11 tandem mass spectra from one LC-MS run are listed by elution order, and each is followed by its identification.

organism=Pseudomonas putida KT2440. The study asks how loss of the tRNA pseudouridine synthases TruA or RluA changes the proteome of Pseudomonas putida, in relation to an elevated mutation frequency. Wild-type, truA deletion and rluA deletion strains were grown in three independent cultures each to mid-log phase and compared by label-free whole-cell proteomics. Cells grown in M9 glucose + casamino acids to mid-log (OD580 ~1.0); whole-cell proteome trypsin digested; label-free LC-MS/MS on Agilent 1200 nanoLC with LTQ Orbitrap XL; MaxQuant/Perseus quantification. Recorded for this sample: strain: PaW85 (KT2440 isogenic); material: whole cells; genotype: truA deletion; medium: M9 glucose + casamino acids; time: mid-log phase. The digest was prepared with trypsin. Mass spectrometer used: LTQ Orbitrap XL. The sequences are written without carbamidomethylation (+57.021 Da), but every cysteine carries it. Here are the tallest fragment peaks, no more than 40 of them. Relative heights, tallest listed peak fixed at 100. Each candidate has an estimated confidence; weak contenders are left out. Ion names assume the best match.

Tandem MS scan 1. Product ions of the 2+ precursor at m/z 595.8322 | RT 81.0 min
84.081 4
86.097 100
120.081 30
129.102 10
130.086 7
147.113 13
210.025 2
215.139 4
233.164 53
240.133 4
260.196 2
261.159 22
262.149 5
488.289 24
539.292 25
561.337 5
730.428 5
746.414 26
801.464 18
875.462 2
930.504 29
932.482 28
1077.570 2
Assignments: y1 at 147.113 | y2 at 260.196 | y4 at 488.289 | y6 at 730.428 | y7 at 801.464 | y8 at 930.504 | y9 at 1077.570 | y9^2+ at 539.292 | b2 at 261.159 | y1-H2O at 129.102 | y1-NH3 at 130.086 | a2 at 233.164 | imm. K-NH3 at 84.081 | imm. L/I at 86.097 | imm. F at 120.081
Peptide: IFEANKPMLK
Estimated confidence: 0.99
Close rivals: none found
PTMs: none
Theoretical neutral mass: 1189.6529 Da
Measured neutral mass: 1189.650 Da

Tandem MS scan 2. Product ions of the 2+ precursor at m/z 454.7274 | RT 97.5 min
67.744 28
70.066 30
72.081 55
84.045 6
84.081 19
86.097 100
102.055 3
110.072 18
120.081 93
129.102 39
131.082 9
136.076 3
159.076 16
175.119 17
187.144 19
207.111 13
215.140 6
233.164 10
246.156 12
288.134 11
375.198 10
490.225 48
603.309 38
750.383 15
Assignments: y1 at 175.119 | y2 at 246.156 | y3 at 375.198 | y4 at 490.225 | y5 at 603.309 | y6 at 750.383 | b2 at 159.076 | b3-H2O at 288.134 | a2 at 131.082 | imm. E-H2O at 84.045 | imm. L/I at 86.097 | imm. E at 102.055 | imm. F at 120.081
Peptide: ASFLDEAR
Estimated confidence: 0.99
Close rivals: none found
PTMs: none
Theoretical neutral mass: 907.4399 Da
Measured neutral mass: 907.440 Da

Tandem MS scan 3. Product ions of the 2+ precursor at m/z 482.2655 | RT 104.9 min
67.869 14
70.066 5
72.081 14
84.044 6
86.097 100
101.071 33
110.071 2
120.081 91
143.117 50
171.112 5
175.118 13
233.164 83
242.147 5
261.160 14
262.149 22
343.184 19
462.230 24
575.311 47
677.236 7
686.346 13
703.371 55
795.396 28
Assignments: y1 at 175.118 | y2 at 262.149 | y4 at 462.230 | y5 at 575.311 | y6 at 703.371 | b2 at 261.160 | y6-NH3 at 686.346 | y6-H2O^2+ at 343.184 | a2 at 233.164 | int. LQ at 242.147 | imm. E-H2O at 84.044 | imm. L/I at 86.097 | imm. Q at 101.071 | imm. F at 120.081
Peptide: FLQLAESR
Estimated confidence: 0.99
Close rivals: none found
PTMs: none
Theoretical neutral mass: 962.5185 Da
Measured neutral mass: 962.516 Da

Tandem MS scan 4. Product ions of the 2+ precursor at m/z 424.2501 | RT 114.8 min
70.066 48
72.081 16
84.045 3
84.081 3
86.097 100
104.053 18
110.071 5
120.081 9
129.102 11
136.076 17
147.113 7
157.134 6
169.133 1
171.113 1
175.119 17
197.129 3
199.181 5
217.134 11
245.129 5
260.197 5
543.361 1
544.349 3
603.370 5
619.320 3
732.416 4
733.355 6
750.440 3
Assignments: y1 at 147.113 | y2 at 260.197 | y5 at 603.370 | y6 at 750.440 | b2 at 245.129 | y1-H2O at 129.102 | a2 at 217.134 | imm. P at 70.066 | imm. E-H2O at 84.045 | imm. K-NH3 at 84.081 | imm. L/I at 86.097 | imm. F at 120.081
Peptide: PFLTELK
Estimated confidence: 0.95
Close rivals: none found
PTMs: none
Theoretical neutral mass: 846.4851 Da
Measured neutral mass: 846.486 Da

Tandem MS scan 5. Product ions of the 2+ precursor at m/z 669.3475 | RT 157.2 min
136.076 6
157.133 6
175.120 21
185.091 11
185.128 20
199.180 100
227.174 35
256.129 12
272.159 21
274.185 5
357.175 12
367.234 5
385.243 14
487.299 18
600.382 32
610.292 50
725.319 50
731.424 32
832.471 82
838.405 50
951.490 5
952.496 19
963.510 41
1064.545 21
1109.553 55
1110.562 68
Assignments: y1 at 175.120 | y4 at 487.299 | y5 at 600.382 | y6 at 731.424 | y7 at 832.471 | y8 at 963.510 | b3-H2O at 256.129 | b4-H2O at 357.175
Peptide: ATTTMTMIQALR
Estimated confidence: 0.99
Close rivals: none found
PTMs: none
Theoretical neutral mass: 1336.6843 Da
Measured neutral mass: 1336.680 Da

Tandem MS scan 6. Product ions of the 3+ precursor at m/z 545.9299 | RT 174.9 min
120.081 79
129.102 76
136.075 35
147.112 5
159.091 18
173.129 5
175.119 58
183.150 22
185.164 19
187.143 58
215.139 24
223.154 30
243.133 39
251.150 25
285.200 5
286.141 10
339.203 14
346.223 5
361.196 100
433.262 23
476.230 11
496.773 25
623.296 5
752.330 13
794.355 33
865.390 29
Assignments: y1 at 175.119 | y2 at 361.196 | y3 at 476.230 | y4 at 623.296 | y6 at 794.355 | y7 at 865.390 | b2 at 215.139 | a2 at 187.143 | int. EI at 243.133 | imm. F at 120.081 | imm. W at 159.091
Peptide: TIQGEIEAGNFDWR
Estimated confidence: 0.95
Close rivals: none found
PTMs: none
Theoretical neutral mass: 1634.7689 Da
Measured neutral mass: 1634.768 Da

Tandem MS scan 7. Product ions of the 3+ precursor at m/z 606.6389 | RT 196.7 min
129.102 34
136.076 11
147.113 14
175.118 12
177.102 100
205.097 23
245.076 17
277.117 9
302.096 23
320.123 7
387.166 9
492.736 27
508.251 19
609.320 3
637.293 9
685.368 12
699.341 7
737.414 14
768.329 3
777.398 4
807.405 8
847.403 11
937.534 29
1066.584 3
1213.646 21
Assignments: y1 at 147.113 | y5 at 609.320 | y6 at 737.414 | y8 at 937.534 | y9 at 1066.584 | y10 at 1213.646 | y12^2+ at 685.368 | y14^2+ at 807.405 | b2 at 205.097 | b3 at 320.123 | y1-H2O at 129.102 | a2 at 177.102 | int. DE at 245.076 | int. FE at 277.117 | int. DEG at 302.096 | imm. Y at 136.076
Peptide: GFDEGVFESIKADYLK
Estimated confidence: 0.99
Close rivals: none found
PTMs: none
Theoretical neutral mass: 1816.8883 Da
Measured neutral mass: 1816.895 Da

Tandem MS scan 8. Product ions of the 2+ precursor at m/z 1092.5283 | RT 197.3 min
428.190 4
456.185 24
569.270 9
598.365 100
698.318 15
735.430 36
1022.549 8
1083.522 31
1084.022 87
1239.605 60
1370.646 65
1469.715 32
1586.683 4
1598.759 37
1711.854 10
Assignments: y5 at 598.365 | y6 at 735.430 | y9 at 1022.549 | y11 at 1239.605 | y12 at 1370.646 | y13 at 1469.715 | y14 at 1598.759 | y15 at 1711.854 | b14 at 1586.683 | b4-NH3 at 456.185 | b5-NH3 at 569.270 | b6-NH3 at 698.318 | precursor-H2O^2+ at 1083.522 | precursor-NH3^2+ at 1084.022
Peptide: QTGWLEVMGCGMVHPNVLR
Estimated confidence: 0.90
Close rivals: none found
PTMs: only the fixed ones
Theoretical neutral mass: 2183.0438 Da
Measured neutral mass: 2183.042 Da

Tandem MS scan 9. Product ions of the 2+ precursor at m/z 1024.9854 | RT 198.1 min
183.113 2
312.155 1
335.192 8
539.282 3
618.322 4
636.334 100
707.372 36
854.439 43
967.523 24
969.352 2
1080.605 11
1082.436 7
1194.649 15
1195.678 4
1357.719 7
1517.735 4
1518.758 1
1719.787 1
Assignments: y3 at 335.192 | y5 at 539.282 | y6 at 636.334 | y7 at 707.372 | y8 at 854.439 | y9 at 967.523 | y10 at 1080.605 | y11 at 1194.649 | y12 at 1357.719 | y13 at 1517.735 | y15 at 1719.787 | b8 at 969.352 | b9 at 1082.436 | y6-H2O at 618.322 | b2-H2O at 183.113 | b3-H2O at 312.155
Peptide: LSESDCYNLIFAPGFSTK
Estimated confidence: 0.99
Close rivals: none found
PTMs: only the fixed ones
Theoretical neutral mass: 2047.9561 Da
Measured neutral mass: 2047.956 Da

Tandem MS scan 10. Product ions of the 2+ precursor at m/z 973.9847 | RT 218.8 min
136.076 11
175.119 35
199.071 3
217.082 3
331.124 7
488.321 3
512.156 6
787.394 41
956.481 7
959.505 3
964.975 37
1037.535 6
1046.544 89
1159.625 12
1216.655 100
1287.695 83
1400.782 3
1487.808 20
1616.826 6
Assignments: y1 at 175.119 | y4 at 488.321 | y8 at 959.505 | y9 at 1046.544 | y10 at 1159.625 | y11 at 1216.655 | y12 at 1287.695 | y13 at 1400.782 | y14 at 1487.808 | y15 at 1616.826 | b3 at 331.124 | precursor-H2O^2+ at 964.975 | int. SE-H2O at 199.071 | int. SE at 217.082
Peptide: QDSESLAGLSNELDTLVR
Estimated confidence: 0.99
Close rivals: none found
PTMs: none
Theoretical neutral mass: 1945.9593 Da
Measured neutral mass: 1945.955 Da

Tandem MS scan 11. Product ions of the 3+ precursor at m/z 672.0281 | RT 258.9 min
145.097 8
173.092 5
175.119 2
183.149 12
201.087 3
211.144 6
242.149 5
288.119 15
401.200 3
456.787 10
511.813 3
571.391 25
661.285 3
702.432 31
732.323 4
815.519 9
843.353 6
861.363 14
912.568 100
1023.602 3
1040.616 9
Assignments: y1 at 175.119 | y5 at 571.391 | y6 at 702.432 | y7 at 815.519 | y8 at 912.568 | y8^2+ at 456.787 | y9 at 1040.616 | b2 at 173.092 | b3 at 288.119 | b4 at 401.200 | b6 at 661.285 | b7 at 732.323 | b8 at 861.363 | y9-NH3 at 1023.602 | b8-H2O at 843.353 | a2 at 145.097 | int. PL-CO at 183.149 | int. EA at 201.087 | int. PL at 211.144 | int. IQ at 242.149
Peptide: TADLMEAEIQPLMGLLIR
Estimated confidence: 0.99
Close rivals: none found
PTMs: none
Theoretical neutral mass: 2013.0639 Da
Measured neutral mass: 2013.062 Da